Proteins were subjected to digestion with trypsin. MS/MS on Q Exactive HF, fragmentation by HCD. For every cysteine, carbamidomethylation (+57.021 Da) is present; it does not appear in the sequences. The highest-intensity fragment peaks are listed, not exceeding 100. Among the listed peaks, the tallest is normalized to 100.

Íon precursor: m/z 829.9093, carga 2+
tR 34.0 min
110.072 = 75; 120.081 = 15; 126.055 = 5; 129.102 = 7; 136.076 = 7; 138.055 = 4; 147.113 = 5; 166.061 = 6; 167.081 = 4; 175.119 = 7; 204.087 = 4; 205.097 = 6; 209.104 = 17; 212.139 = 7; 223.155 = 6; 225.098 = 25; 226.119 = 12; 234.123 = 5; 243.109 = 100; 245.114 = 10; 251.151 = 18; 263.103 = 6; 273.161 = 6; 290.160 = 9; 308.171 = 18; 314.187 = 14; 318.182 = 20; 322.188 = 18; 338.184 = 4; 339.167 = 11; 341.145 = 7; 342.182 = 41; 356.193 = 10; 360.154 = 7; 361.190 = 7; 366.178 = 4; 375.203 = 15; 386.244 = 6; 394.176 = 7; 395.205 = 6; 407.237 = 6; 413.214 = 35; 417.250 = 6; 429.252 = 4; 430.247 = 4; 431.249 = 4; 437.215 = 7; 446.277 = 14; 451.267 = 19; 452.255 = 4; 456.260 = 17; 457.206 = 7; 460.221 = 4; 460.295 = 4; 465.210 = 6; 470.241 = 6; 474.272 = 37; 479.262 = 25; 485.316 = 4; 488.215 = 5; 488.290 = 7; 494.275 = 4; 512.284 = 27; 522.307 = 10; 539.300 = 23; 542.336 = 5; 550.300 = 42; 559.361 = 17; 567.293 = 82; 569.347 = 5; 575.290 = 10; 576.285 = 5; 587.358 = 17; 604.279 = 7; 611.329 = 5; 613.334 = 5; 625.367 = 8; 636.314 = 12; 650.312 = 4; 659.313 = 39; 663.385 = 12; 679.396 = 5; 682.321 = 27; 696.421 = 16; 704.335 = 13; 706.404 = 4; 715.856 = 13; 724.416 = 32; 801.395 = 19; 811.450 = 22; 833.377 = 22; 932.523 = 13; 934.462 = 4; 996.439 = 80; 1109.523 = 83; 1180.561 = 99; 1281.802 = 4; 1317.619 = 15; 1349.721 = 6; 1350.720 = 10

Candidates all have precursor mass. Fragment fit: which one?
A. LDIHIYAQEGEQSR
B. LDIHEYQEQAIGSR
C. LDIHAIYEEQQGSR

The answer is LDIHAIYEEQQGSR, option C. Count of matched b and y ions: 8 for A, 6 for B and 13 for C.

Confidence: secure, 99%
Fragment annotation:
1180.56	y10
1109.52	y9
996.44	y8
110.07	immonium H
550.30	b5
659.31	y11^2
479.26	b4
833.38	y7
451.27	a4
322.19	internal IHA
1317.62	y11
704.34	y6
715.86	y12^2
663.39	b6
575.29	y5
522.31	a5
136.08	immonium Y
437.22	internal DIHA
175.12	y1
366.18	internal DIH
650.31	y11-H2O^2